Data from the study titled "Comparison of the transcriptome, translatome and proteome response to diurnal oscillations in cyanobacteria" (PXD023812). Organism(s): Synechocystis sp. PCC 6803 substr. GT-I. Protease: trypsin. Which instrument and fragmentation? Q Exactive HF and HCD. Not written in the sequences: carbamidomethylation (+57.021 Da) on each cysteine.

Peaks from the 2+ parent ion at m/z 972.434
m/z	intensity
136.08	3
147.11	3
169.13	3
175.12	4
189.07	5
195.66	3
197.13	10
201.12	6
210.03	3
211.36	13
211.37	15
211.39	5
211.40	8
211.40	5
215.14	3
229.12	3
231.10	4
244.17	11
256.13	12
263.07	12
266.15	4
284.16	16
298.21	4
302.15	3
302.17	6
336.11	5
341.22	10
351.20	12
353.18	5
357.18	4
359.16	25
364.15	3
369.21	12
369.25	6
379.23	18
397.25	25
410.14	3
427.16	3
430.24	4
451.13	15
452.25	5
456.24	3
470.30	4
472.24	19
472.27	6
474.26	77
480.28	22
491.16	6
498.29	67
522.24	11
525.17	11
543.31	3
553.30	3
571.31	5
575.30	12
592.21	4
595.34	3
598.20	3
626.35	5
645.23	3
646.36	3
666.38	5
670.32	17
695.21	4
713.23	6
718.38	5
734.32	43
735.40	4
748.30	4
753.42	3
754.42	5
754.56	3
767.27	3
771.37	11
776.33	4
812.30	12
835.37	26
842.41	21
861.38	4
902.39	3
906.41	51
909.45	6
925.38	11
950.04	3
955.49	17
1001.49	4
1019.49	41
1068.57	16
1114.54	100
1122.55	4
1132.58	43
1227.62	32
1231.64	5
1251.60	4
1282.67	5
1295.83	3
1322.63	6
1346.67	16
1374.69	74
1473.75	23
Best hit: GMM[Oxidation]DFDVLIATPDMM[Oxidation]PK (toss-up); GMM[Oxidation]DFDVLIATPDM[Oxidation]MPK (toss-up)
Ions assigned, assuming the first:
147.11: y1+
189.07: b2+
244.17: y2+
298.21: internal LIA
336.11: b3+
410.14: internal M[Oxidation]DF
451.13: b4+
491.16: internal PDMM[Oxidation]
522.24: y4+
525.17: internal M[Oxidation]DFD
598.20: b5+
670.32: y6-CH4SO+
695.21: b6-H2O+
713.23: b6+
734.32: y6+
748.30: b7-CH4SO+
771.37: y7-CH4SO+
812.30: b7+
835.37: y7+
842.41: y8-CH4SO+
861.38: b8-CH4SO+
906.41: y8+
925.38: b8+
955.49: y9-CH4SO+
1001.49: y9-H2O+
1019.49: y9+
1068.57: y10-CH4SO+
1132.58: y10+
1231.64: y11+
1282.67: y12-CH4SO+
1346.67: y12+
Probably co-isolated: TEQLVFLPLTEEDSAPR (2+, m/z 973.00): y1+ 175.12, b2+ 231.10, b3+ 359.16, y4+ 430.24, b4+ 472.24, b5+ 571.31, b6+ 718.38, y10+ 1114.54, y11+ 1227.62, y12+ 1374.69, y13+ 1473.75